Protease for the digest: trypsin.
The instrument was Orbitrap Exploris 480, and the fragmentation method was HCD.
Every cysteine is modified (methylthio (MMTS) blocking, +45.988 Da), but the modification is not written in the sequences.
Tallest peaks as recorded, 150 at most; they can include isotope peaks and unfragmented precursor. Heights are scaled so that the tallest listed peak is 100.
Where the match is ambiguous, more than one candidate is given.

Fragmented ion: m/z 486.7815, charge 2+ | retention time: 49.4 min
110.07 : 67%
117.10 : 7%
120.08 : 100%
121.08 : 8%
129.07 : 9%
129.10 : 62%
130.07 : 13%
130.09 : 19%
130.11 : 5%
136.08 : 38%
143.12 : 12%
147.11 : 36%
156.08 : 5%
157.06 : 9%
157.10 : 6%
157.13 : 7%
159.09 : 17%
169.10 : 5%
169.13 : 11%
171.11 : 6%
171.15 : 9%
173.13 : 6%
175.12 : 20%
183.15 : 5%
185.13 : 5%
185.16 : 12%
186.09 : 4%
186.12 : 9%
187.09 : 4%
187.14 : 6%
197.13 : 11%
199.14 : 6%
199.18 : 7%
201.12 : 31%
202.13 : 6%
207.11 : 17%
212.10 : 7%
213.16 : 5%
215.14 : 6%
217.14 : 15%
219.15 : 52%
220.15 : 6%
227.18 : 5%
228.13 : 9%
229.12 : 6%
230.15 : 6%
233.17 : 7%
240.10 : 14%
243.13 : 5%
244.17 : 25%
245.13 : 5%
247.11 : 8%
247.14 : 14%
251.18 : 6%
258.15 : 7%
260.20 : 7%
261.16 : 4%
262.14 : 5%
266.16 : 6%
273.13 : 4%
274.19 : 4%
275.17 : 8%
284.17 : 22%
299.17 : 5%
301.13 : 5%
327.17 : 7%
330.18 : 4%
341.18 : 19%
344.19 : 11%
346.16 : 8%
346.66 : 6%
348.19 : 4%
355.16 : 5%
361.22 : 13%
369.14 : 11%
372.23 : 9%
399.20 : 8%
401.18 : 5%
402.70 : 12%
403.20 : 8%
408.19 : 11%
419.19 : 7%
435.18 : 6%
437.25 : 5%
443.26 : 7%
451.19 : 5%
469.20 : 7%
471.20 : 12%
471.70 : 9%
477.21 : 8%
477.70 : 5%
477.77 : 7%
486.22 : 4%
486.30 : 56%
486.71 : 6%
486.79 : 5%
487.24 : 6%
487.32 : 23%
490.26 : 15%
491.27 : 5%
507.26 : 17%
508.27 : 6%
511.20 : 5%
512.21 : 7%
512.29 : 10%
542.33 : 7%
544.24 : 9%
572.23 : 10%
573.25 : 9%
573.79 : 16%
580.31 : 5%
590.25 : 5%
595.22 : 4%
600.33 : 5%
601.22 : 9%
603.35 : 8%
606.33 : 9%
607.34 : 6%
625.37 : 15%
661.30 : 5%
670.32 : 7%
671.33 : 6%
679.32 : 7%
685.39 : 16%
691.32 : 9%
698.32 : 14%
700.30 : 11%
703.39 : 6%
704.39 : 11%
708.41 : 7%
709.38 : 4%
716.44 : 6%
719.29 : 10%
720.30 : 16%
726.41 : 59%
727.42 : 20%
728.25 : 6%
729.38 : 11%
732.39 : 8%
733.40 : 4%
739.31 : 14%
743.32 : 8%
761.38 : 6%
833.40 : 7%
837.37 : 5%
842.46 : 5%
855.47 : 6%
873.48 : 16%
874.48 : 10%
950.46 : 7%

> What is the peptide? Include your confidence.
VFTLLDHK, probability 99%

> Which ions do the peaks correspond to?
147.11 y1, 284.17 y2, 399.20 y3, 512.29 y4, 625.37 y5, 726.41 y6, 873.48 y7, 437.25 y7²⁺, 247.14 b2, 348.19 b3, 129.10 y1-H2O, 130.09 y1-NH3, 266.16 y2-H2O, 708.41 y6-H2O, 855.47 y7-H2O, 330.18 b3-H2O, 443.26 b4-H2O, 219.15 a2, 477.77 precursor-H2O²⁺, 110.07 H immonium, 120.08 F immonium, 121.08 F immonium+i, 130.11 y1-H2O+i, 220.15 a2+i, 727.42 y6+i, 874.48 y7+i

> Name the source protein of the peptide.
Peptidoglycan recognition protein 2 (Pglyrp2, M0R485), residues 229 to 236 (other genes whose proteins hold it: 2).

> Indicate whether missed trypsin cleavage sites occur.
Count: 0.